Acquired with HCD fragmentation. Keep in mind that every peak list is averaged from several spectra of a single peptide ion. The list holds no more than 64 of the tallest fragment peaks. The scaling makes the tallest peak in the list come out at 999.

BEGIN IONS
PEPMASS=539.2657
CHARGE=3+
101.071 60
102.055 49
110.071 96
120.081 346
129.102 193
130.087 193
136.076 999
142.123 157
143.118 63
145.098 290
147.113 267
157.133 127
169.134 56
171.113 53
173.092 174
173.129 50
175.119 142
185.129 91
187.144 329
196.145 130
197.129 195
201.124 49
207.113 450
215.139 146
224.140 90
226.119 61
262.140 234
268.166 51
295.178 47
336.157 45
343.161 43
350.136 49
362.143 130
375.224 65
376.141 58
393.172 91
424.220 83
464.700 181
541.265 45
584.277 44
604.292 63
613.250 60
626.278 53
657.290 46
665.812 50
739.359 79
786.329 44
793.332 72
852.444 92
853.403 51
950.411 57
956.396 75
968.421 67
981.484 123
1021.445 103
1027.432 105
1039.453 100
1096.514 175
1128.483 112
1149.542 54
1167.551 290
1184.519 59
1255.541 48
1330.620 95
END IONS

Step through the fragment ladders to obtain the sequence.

Precursor m/z 539.2657 at 3+ works out to 1614.775 Da neutral mass.

y series from the C-terminal end, starting value H2O + H+ (19.018):
y1 147.113: +128.095 = K
y2 262.140: +115.027 = D
y3 375.224: +113.084 = L/I
y ion 626.278: +251.054 = residues not identified by this step
y ion 739.359: +113.081 = L/I
y ion 852.444: +113.085 = L/I
y ion 981.484: +129.040 = E
y ion 1096.514: +115.030 = D
y ion 1167.551: +71.037 = A
y ion 1330.620: +163.069 = Y
Last y -> MH+ (whole peptide): 285.16 = tentatively E + R, or V + W, order unknown

These steps get as far as <gap 285.16>YADELL<gap 251.054>LDK, leaving the gaps open. L = Leu or Ile.

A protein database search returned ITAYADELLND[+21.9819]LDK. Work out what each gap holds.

285.16 = ITA (calculated 285.169)
251.054 = ND[+21.9819] (calculated 251.052)
The whole peptide comes to 1614.775 Da, against 1614.775 measured.

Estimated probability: 99%
Fragment ions: 102.06 is E immonium; 129.10 is y1-H2O+; 130.09 is y1-NH3+; 136.08 is Y immonium; 145.10 is int. TA-CO; 147.11 is y1+; 173.09 is int. TA; 187.14 is a2+; 197.13 is b2-H2O+; 215.14 is b2+; 262.14 is y2+; 268.17 is b3-H2O+; 336.16 is int. TAY; 350.14 is int. YAD; 375.22 is y3+; 584.28 is y10++; 626.28 is y5+; 665.81 is y11++; 739.36 is y6+; 852.44 is y7+; 981.48 is y8+; 1096.51 is y9+; 1149.54 is y10-H2O+; 1167.55 is y10+; 1330.62 is y11+